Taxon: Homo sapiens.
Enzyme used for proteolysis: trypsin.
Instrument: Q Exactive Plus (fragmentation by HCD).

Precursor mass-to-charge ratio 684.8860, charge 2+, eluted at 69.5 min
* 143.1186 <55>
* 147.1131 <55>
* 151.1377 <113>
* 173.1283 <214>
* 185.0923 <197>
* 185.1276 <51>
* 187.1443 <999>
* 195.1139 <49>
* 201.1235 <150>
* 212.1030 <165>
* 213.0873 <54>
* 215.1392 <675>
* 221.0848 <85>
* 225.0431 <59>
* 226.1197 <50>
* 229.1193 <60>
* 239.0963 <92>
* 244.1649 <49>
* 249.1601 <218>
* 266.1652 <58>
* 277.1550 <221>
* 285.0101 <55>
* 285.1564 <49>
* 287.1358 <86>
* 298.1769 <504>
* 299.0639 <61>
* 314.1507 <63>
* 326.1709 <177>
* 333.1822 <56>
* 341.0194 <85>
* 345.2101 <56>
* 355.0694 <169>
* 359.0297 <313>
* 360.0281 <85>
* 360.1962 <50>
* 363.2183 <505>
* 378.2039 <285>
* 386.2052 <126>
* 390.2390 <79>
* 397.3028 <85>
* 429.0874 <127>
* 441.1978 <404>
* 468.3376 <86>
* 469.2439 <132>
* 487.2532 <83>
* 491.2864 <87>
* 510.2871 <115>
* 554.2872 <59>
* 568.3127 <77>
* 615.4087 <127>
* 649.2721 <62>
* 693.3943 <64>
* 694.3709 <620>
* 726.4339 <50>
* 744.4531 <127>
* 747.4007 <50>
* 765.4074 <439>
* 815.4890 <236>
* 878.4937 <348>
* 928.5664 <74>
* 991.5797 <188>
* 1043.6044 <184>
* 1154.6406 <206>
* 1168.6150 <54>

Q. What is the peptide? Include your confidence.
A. TLYLLAPSFPDK[Label:2H(4)], very strong, 99%

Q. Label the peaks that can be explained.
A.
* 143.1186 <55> [unknown]
* 147.1131 <55> [unknown]
* 151.1377 <113> [y1]
* 173.1283 <214> [unknown]
* 185.0923 <197> [internal PS]
* 185.1276 <51> [internal LA]
* 187.1443 <999> [a2]
* 195.1139 <49> [unknown]
* 201.1235 <150> [unknown]
* 212.1030 <165> [unknown]
* 213.0873 <54> [internal PD]
* 215.1392 <675> [b2]
* 221.0848 <85> [unknown]
* 225.0431 <59> [unknown]
* 226.1197 <50> [unknown]
* 229.1193 <60> [unknown]
* 239.0963 <92> [unknown]
* 244.1649 <49> [unknown]
* 249.1601 <218> [internal LY-28]
* 266.1652 <58> [y2]
* 277.1550 <221> [internal LY]
* 285.0101 <55> [unknown]
* 285.1564 <49> [unknown]
* 287.1358 <86> [unknown]
* 298.1769 <504> [unknown]
* 299.0639 <61> [unknown]
* 314.1507 <63> [unknown]
* 326.1709 <177> [unknown]
* 333.1822 <56> [unknown]
* 341.0194 <85> [unknown]
* 345.2101 <56> [y3-18]
* 355.0694 <169> [unknown]
* 359.0297 <313> [unknown]
* 360.0281 <85> [unknown]
* 360.1962 <50> [b3-18]
* 363.2183 <505> [y3]
* 378.2039 <285> [b3]
* 386.2052 <126> [unknown]
* 390.2390 <79> [internal LYL]
* 397.3028 <85> [unknown]
* 429.0874 <127> [unknown]
* 441.1978 <404> [unknown]
* 468.3376 <86> [unknown]
* 469.2439 <132> [unknown]
* 487.2532 <83> [unknown]
* 491.2864 <87> [b4]
* 510.2871 <115> [y4]
* 554.2872 <59> [unknown]
* 568.3127 <77> [unknown]
* 615.4087 <127> [unknown]
* 649.2721 <62> [unknown]
* 693.3943 <64> [unknown]
* 694.3709 <620> [y6]
* 726.4339 <50> [unknown]
* 744.4531 <127> [unknown]
* 747.4007 <50> [y7-18]
* 765.4074 <439> [y7]
* 815.4890 <236> [unknown]
* 878.4937 <348> [y8]
* 928.5664 <74> [unknown]
* 991.5797 <188> [y9]
* 1043.6044 <184> [unknown]
* 1154.6406 <206> [y10]
* 1168.6150 <54> [unknown]

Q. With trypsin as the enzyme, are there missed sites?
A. Zero.

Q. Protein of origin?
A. Citron Rho-interacting kinase (CIT, O14578), residues 1540 to 1551.